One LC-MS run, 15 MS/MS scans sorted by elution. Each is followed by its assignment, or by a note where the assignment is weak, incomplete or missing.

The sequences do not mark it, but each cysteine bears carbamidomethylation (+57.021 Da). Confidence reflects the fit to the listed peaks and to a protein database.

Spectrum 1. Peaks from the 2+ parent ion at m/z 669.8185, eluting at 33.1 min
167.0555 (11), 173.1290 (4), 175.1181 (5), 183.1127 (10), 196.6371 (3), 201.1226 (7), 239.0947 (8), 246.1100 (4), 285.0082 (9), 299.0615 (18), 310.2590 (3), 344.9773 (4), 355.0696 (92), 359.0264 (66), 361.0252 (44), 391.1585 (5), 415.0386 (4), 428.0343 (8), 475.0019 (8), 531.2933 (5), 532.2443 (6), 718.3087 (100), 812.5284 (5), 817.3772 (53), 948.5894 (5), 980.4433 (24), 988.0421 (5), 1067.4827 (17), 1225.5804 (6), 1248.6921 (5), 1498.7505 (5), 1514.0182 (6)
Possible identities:
1. LSASYVGENNER (very strong, 99%)
Modified residues: none
Elemental formula: C55H87N17O22
Monoisotopic mass: 1337.6212 Da
Error: +1.0 ppm
Share of listed intensity explained: 38%
Bonds covered: 6 of 11
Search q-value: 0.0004
Identified fragments: [(175.1181, "y1"), (532.2443, "y4"), (718.3087, "y6"), (817.3772, "y7"), (980.4433, "y8"), (201.1226, "b2"), (183.1127, "b2-H2O"), (173.1290, "a2"), (246.1100, "internal SAS")]

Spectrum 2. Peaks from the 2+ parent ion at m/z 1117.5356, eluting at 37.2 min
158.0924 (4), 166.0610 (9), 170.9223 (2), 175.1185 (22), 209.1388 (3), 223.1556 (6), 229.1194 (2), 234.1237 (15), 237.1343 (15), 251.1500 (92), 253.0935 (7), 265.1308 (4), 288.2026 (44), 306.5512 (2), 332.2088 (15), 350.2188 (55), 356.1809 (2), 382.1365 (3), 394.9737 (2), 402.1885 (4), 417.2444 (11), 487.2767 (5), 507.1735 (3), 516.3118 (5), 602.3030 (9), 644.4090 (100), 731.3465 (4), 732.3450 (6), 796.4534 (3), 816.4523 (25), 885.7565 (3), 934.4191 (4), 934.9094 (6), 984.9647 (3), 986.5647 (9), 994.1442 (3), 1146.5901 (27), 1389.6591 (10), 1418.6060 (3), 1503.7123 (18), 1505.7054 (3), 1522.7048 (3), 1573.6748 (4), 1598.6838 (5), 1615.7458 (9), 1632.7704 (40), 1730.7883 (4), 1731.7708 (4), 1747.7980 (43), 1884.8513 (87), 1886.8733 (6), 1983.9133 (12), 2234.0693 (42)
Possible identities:
1. LHVHDENNECGIGDKVEIR (very strong, 99%)
Modified residues: only the fixed ones
Elemental formula: C92H148N30O33S
Monoisotopic mass: 2233.0546 Da
Error: +0.9 ppm
Share of listed intensity explained: 88%
Bonds covered: 14 of 18
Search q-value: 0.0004
Identified fragments: [(175.1185, "y1"), (288.2026, "y2"), (417.2444, "y3"), (516.3118, "y4"), (644.4090, "y5"), (816.4523, "y7"), (986.5647, "y9"), (1146.5901, "y10"), (1389.6591, "y12"), (1503.7123, "y13"), (1632.7704, "y14"), (1747.7980, "y15"), (1884.8513, "y16"), (1983.9133, "y17"), (251.1500, "b2"), (350.2188, "b3"), (487.2767, "b4"), (602.3030, "b5"), (731.3465, "b6"), (1418.6060, "b12"), (158.0924, "y1-NH3"), (1615.7458, "y14-NH3"), (934.4191, "y16-NH3++"), (332.2088, "b3-H2O"), (223.1556, "a2"), (2234.0693, "p"), (209.1388, "internal HV-CO"), (229.1194, "internal VE"), (237.1343, "internal HV"), (253.0935, "internal HD"), (382.1365, "internal HDE")]

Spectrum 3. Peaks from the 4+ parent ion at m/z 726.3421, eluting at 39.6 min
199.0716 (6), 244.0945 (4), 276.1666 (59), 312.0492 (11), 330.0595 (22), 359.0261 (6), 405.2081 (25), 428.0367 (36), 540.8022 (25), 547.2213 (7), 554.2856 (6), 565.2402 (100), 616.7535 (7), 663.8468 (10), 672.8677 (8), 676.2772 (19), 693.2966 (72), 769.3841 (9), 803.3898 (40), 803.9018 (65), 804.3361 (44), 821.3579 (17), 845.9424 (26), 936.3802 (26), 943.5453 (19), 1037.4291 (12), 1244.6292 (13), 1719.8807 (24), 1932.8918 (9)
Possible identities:
1. EPIPVRPTAHYTM[+15.9949]GGIETDQQCETR (strong, 90%)
Modified residues: oxidation on M13
Elemental formula: C121H192N36O43S2
Monoisotopic mass: 2901.3385 Da
Error: +0.3 ppm
Share of listed intensity explained: 63%
Bonds covered: 7 of 24
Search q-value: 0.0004
Identified fragments: [(276.1666, "y2"), (405.2081, "y3"), (565.2402, "y4"), (693.2966, "y5"), (821.3579, "y6"), (936.3802, "y7"), (1037.4291, "y8"), (676.2772, "y5-NH3"), (804.3361, "y6-NH3"), (540.8022, "b10-H2O++"), (1244.6292, "b11-NH3"), (803.3898, "b15-H2O++"), (244.0945, "internal DQ")]

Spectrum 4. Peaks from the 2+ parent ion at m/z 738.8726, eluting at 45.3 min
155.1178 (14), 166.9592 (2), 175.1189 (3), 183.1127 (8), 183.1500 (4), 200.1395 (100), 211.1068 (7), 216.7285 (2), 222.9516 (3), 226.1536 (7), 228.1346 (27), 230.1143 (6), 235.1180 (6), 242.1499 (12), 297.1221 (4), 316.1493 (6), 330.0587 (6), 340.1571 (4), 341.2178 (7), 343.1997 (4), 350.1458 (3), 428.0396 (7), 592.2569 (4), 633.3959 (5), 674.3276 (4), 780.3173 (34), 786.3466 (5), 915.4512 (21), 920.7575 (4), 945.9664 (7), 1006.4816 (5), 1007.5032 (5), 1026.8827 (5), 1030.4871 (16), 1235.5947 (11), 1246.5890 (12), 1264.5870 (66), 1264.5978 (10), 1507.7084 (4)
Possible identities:
1. IQTQLIGMDEGSGK (strong, 90%)
Modified residues: none
Elemental formula: C61H105N17O23S
Monoisotopic mass: 1475.7290 Da
Error: +1.1 ppm
Share of listed intensity explained: 15%
Bonds covered: 5 of 13
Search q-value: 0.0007
Identified fragments: [(592.2569, "y6"), (780.3173, "y8"), (1006.4816, "y10"), (1235.5947, "y12"), (242.1499, "b2"), (343.1997, "b3")]

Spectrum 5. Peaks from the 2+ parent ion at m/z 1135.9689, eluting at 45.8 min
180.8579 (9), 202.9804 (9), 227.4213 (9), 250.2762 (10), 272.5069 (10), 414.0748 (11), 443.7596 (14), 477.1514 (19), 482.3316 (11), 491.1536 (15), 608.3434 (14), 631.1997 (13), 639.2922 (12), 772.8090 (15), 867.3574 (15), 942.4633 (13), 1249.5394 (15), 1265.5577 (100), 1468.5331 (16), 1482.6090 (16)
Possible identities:
1. ANSCNEIGCPGDDTGDNISFK (weak, 60%)
2. anything else (weak, 40%)
Identified fragments: [(608.3434, "y5"), (1265.5577, "y12"), (1482.6090, "y14"), (491.1536, "internal SCNE")]

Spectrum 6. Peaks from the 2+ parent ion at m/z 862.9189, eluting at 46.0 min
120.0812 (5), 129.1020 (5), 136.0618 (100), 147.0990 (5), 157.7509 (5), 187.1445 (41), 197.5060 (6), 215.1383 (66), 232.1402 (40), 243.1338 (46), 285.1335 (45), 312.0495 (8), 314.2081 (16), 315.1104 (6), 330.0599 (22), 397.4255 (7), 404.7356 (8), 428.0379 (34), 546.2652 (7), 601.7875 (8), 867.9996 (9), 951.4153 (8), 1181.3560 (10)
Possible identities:
1. TLVALM[+15.9949]ENYQQADGR (strong, 90%)
Modified residues: oxidation on M6
Elemental formula: C72H117N21O26S
Monoisotopic mass: 1723.8199 Da
Error: +1.9 ppm
Share of listed intensity explained: 35%
Bonds covered: 5 of 14
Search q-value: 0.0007
Identified fragments: [(232.1402, "y2"), (546.2652, "y5"), (951.4153, "y8"), (215.1383, "b2"), (314.2081, "b3"), (187.1445, "a2")]

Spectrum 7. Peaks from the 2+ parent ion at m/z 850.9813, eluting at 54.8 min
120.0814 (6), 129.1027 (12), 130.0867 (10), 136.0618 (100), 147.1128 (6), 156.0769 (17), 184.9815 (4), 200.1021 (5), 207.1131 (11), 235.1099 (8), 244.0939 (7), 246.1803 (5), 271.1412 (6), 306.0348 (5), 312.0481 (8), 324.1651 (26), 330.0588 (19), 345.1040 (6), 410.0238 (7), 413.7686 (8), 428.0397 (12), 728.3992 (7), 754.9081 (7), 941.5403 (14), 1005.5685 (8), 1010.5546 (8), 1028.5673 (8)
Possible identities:
1. RVTITIAADSIENAVK (strong, 90%)
Modified residues: none
Elemental formula: C73H129N21O25
Monoisotopic mass: 1699.9468 Da
Error: +0.7 ppm
Share of listed intensity explained: 23%
Bonds covered: 5 of 15
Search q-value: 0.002
Identified fragments: [(147.1128, "y1"), (246.1803, "y2"), (413.7686, "b8++"), (941.5403, "b9"), (1028.5673, "b10"), (728.3992, "b14++"), (129.1027, "y1-H2O"), (130.0867, "y1-NH3"), (1010.5546, "b10-H2O")]

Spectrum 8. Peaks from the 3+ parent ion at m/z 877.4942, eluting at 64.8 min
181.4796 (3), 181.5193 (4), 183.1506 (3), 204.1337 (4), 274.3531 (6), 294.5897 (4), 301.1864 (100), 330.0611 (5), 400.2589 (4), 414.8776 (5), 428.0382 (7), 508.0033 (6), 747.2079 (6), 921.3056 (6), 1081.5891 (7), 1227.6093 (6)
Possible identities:
1. RAIQQQIENPLAQQILSGELVPGK (weak, 60%)
2. anything else (weak, 40%)
Identified fragments: [(204.1337, "y2"), (301.1864, "y3"), (400.2589, "y4"), (1081.5891, "b9")]

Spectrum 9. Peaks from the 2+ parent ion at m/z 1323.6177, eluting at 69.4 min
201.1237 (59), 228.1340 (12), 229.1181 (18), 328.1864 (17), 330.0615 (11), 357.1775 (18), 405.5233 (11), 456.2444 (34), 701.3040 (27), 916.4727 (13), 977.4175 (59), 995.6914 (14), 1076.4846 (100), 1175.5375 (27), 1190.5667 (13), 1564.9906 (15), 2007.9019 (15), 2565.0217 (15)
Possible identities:
1. DIVAGIASEEEDEIVVFEGCEHAK (strong, 90%)
Modified residues: only the fixed ones
Elemental formula: C113H176N28O43S
Monoisotopic mass: 2645.2167 Da
Error: +1.6 ppm
Share of listed intensity explained: 68%
Bonds covered: 6 of 23
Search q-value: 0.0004
Identified fragments: [(701.3040, "y6"), (977.4175, "y8"), (1076.4846, "y9"), (229.1181, "b2"), (328.1864, "b3"), (456.2444, "b5"), (201.1237, "a2"), (228.1340, "internal VAG")]

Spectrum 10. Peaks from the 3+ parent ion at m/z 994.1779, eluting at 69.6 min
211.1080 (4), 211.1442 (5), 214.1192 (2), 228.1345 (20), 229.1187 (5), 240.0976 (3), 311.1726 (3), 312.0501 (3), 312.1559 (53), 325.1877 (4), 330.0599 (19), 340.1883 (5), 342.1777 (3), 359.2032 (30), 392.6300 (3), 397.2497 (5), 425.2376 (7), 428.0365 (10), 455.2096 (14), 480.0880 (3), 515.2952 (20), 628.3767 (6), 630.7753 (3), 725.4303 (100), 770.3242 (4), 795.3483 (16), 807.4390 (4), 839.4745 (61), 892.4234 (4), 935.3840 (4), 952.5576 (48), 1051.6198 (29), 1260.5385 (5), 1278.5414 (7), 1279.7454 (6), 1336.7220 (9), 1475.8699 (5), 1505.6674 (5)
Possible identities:
1. INPIEDMPHDANGTPVDIVLNPLGVPSR (strong, 90%)
Modified residues: none
Elemental formula: C130H210N36O42S
Monoisotopic mass: 2979.5124 Da
Error: -0.2 ppm
Share of listed intensity explained: 78%
Bonds covered: 11 of 27
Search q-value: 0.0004
Identified fragments: [(359.2032, "y3"), (515.2952, "y5"), (628.3767, "y6"), (725.4303, "y7"), (839.4745, "y8"), (952.5576, "y9"), (1051.6198, "y10"), (1279.7454, "y12"), (1475.8699, "y14"), (228.1345, "b2"), (325.1877, "b3"), (1505.6674, "b14"), (342.1777, "y3-NH3"), (211.1080, "b2-NH3"), (892.4234, "b8-H2O"), (211.1442, "internal PI"), (229.1187, "internal DI"), (312.1559, "internal PVD"), (340.1883, "internal PIE"), (425.2376, "internal PVDI")]

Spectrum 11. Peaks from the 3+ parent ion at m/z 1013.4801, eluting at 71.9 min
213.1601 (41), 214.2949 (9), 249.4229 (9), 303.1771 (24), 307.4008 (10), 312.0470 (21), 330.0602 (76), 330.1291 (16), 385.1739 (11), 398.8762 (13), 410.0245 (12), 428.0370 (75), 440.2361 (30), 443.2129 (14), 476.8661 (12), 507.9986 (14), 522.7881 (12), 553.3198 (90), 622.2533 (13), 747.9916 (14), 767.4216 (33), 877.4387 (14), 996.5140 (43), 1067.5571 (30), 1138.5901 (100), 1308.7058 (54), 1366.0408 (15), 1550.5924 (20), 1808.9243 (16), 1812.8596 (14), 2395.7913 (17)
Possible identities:
1. IVDDMFDTMYAEEGIGLAATQVDIHQR (strong, 90%)
Modified residues: none
Elemental formula: C131H204N34O45S2
Monoisotopic mass: 3037.4161 Da
Error: +0.8 ppm
Share of listed intensity explained: 55%
Bonds covered: 10 of 26
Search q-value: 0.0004
Identified fragments: [(303.1771, "y2"), (440.2361, "y3"), (553.3198, "y4"), (767.4216, "y6"), (996.5140, "y8"), (1067.5571, "y9"), (1138.5901, "y10"), (1308.7058, "y12"), (213.1601, "b2"), (443.2129, "b4"), (330.1291, "internal VDD")]

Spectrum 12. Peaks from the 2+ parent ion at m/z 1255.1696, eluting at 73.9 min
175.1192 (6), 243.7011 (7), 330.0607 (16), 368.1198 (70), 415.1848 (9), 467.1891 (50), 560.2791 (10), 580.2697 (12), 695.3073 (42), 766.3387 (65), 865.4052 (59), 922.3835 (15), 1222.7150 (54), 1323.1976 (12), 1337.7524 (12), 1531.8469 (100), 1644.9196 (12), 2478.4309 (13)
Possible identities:
1. DDHVLDAVLPPDIPIPSIAEVQR (strong, 90%)
Modified residues: none
Elemental formula: C112H181N29O36
Monoisotopic mass: 2508.3224 Da
Error: +0.9 ppm
Share of listed intensity explained: 78%
Bonds covered: 9 of 22
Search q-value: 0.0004
Identified fragments: [(175.1192, "y1"), (1222.7150, "y11"), (1337.7524, "y12"), (1531.8469, "y14"), (1644.9196, "y15"), (368.1198, "b3"), (467.1891, "b4"), (580.2697, "b5"), (766.3387, "b7"), (865.4052, "b8")]

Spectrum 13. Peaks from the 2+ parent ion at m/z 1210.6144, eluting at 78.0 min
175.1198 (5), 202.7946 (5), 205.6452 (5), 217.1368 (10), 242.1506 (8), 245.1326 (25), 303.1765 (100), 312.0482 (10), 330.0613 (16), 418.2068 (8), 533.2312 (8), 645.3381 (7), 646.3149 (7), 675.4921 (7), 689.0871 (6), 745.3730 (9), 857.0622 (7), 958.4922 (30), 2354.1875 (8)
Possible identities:
1. LMLQSAQYIADEVGGVVLDDQR (strong, 90%)
Modified residues: none
Elemental formula: C104H170N28O36S
Monoisotopic mass: 2419.2053 Da
Error: +3.7 ppm
Share of listed intensity explained: 75%
Bonds covered: 8 of 21
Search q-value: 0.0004
Identified fragments: [(175.1198, "y1"), (303.1765, "y2"), (418.2068, "y3"), (533.2312, "y4"), (646.3149, "y5"), (745.3730, "y6"), (958.4922, "y9"), (245.1326, "b2"), (217.1368, "a2"), (242.1506, "internal LQ")]

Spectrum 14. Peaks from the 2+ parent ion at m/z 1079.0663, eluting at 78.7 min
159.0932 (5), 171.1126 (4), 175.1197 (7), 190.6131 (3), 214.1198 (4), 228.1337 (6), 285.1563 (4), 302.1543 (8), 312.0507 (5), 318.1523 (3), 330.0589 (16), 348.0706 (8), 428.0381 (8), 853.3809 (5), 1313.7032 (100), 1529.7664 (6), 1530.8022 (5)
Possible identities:
1. GLMLNVTDPASIESVLENVR (strong, 90%)
Modified residues: none
Elemental formula: C92H157N25O32S
Monoisotopic mass: 2156.1147 Da
Error: +1.5 ppm
Share of listed intensity explained: 68%
Bonds covered: 5 of 19
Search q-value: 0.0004
Identified fragments: [(175.1197, "y1"), (1313.7032, "y12"), (1529.7664, "y14"), (171.1126, "b2"), (302.1543, "b3"), (214.1198, "internal NV"), (228.1337, "internal LN")]

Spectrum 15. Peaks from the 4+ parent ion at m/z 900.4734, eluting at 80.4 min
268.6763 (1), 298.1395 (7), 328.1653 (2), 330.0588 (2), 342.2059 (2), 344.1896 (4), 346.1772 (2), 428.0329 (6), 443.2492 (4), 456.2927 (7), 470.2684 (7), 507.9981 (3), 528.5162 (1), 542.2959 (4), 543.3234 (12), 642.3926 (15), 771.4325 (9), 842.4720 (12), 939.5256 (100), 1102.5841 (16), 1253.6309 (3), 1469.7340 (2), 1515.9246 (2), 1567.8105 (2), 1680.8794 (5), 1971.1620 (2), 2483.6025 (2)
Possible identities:
1. IVTEIFDEVAEAHLIQPTFITEYPAEVSPLAR (strong, 85%)
2. anything else (very weak, 15%)
Modified residues: none
Elemental formula: C166H256N38O51
Monoisotopic mass: 3597.8607 Da
Error: +1.1 ppm
Share of listed intensity explained: 85%
Bonds covered: 10 of 31
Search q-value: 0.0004
Identified fragments: [(456.2927, "y4"), (543.3234, "y5"), (642.3926, "y6"), (771.4325, "y7"), (842.4720, "y8"), (939.5256, "y9"), (470.2684, "y9++"), (1102.5841, "y10"), (443.2492, "b4"), (1567.8105, "b14"), (1680.8794, "b15"), (298.1395, "internal PAE"), (328.1653, "internal PTF-H2O"), (346.1772, "internal PTF")]

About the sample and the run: Phosphopeptide enrichment by HAMMOC; proteomics LC-MS/MS processed with MaxQuant. The enzyme used for digestion was trypsin.